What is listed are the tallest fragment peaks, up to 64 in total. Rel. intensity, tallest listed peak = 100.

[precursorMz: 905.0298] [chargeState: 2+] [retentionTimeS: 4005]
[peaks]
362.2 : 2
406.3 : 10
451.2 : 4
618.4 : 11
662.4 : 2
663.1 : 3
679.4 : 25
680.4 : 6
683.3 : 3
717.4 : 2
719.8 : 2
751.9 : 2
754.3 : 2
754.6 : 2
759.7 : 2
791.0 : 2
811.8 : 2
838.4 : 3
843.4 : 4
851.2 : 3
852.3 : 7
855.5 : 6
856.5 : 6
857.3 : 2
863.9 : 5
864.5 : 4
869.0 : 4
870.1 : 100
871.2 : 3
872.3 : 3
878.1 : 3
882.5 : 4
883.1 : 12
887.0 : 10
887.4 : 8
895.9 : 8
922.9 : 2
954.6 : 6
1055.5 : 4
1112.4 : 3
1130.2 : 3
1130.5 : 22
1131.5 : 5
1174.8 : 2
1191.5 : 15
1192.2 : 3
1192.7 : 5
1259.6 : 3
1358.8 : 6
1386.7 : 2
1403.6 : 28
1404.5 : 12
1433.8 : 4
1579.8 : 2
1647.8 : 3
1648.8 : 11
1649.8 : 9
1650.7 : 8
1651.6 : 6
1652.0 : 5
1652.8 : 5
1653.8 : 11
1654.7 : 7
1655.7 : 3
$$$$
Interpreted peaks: y1 (451.2), y4 (754.6), y6 (954.6), y11 (1433.8), b4 (683.3), b6 (855.5), b8 (1055.5), b9 (1112.4), b10 (1259.6), b11 (1358.8), y3-H2O (679.4)
Candidates, best first:
  (tmtpro)-AHGLGDTVGFVK(tmtpro) - probable, 90%
Modified residues: a TMTpro tag on the N-terminus and a TMTpro tag on K12; Precursor error: +0.5 ppm; Bond coverage: 7 of 11; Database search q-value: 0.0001; Protein match: Dihydrolipoyl dehydrogenase (KY5_0322, A0A291Q0T0); Residues: 388-399; Taxon: Streptomyces formicae

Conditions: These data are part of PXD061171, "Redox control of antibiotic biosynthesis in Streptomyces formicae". Sample source (organism): Streptomyces formicae. Conditions of this sample: material: whole-cell biomass; medium: SFM agar; time: 5 days growth. The peptides result from digestion with trypsin. Fragmentation by CID; spectra measured on Orbitrap Eclipse. Expect fragment mass errors of up to 0.5 m/z.